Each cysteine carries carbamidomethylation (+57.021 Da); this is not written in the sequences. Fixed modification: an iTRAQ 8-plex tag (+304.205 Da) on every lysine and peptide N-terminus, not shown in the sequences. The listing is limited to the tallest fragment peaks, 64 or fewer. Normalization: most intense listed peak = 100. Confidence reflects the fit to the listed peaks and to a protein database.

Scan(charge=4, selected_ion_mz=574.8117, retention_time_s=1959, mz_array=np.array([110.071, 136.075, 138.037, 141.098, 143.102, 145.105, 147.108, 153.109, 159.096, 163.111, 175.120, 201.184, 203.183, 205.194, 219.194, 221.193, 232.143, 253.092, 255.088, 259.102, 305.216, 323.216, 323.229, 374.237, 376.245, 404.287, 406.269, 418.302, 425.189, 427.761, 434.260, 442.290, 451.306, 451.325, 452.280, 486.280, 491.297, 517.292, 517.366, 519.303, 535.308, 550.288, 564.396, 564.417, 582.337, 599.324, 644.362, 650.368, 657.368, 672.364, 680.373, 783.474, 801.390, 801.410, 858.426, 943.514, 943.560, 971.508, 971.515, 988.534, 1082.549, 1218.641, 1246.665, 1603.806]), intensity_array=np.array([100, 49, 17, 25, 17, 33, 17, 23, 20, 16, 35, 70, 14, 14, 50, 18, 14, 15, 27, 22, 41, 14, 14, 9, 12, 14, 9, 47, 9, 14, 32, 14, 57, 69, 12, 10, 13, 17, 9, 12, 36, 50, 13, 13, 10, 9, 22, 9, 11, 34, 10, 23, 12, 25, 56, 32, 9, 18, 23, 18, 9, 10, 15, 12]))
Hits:
1) ETHEGLQFLEDELK [0.99]
PTMs: only the fixed ones
Calculated monoisotopic mass: 2295.2208 Da
Share of listed intensity explained: 38%
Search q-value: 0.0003
Measured neutral mass: 2295.218 Da
Stretches of unproven order: E10-D11
Labelled peaks:
m/z 110.071: immonium H
m/z 451.325: y(1)+
m/z 858.426: b(5)+
m/z 550.288: b(7)++
m/z 305.216: cleaved tag
m/z 535.308: b(2)+
m/z 672.364: b(3)+
m/z 434.260: b(1)+
m/z 801.410: b(4)+
m/z 644.362: a(3)+
m/z 971.508: b(6)+
m/z 517.292: b(2)-H2O+
m/z 1246.665: b(8)+
m/z 564.396: y(2)+
m/z 1603.806: b(11)+
m/z 680.373: b(9)++
m/z 1082.549: b(7)-NH3+
m/z 406.269: a(1)+

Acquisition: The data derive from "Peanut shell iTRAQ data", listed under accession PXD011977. Organism(s): Arachis hypogaea. Sample details: run type: fraction series; material: shell; extract: high-pH reversed-phase peptide fraction; itraq channels: mixed treatment conditions. Proteins were digested with trypsin. For these measurements the instrument was TripleTOF 5600.